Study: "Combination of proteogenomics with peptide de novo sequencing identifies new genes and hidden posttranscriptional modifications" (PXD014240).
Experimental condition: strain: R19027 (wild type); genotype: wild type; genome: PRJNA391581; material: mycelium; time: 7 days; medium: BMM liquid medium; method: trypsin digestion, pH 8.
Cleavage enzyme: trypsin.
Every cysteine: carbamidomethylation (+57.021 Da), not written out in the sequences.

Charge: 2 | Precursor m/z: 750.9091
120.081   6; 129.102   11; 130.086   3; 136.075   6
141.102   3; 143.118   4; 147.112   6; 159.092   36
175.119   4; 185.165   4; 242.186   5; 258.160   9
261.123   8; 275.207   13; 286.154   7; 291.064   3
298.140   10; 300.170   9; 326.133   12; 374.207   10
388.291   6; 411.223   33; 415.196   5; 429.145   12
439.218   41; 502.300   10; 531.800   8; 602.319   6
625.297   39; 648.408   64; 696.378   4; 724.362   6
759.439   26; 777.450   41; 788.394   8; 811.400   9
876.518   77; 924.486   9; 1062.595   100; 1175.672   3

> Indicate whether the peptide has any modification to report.
Yes. Modification list: cyclisation to pyroglutamate on the N-terminus.

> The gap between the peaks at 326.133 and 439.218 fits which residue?
The two peaks differ by 113.085; this matches leucine or isoleucine (L/I), residue mass 113.084.

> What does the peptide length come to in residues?
Residues: 12.

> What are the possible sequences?
[-17.0265]-QDVIWVEPYLKK (0.99)

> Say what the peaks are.
y8 (1062.595), y7 (876.518), y5 (648.408), y6 (777.450), b4 (439.218), b5 (625.297), imm W (159.092), a4 (411.223), y6-18 (759.439), y2 (275.207), b3 (326.133), y1-18 (129.102), PYLK internal (502.300), PYL internal (374.207), a3 (298.140), IW internal (300.170), WV-28 internal (258.160), PY internal (261.123), y8^2 (531.800), WV internal (286.154), y3 (388.291), y1 (147.112), imm Y (136.075), b6 (724.362), LK internal (242.186), WVE internal (415.196), y9 (1175.672), y1-17 (130.086)

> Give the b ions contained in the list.
b3, b4, b5 and b6.

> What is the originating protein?
RNA helicase (SMACR_05246, A0A8S8ZUH8), residues 391 to 402.

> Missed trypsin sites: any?
Missed cleavage count: 1; located after K11.

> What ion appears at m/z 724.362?
The identity of the m/z 724.362 peak is b6: the first 6 residues (QDVIWV), charge 1+.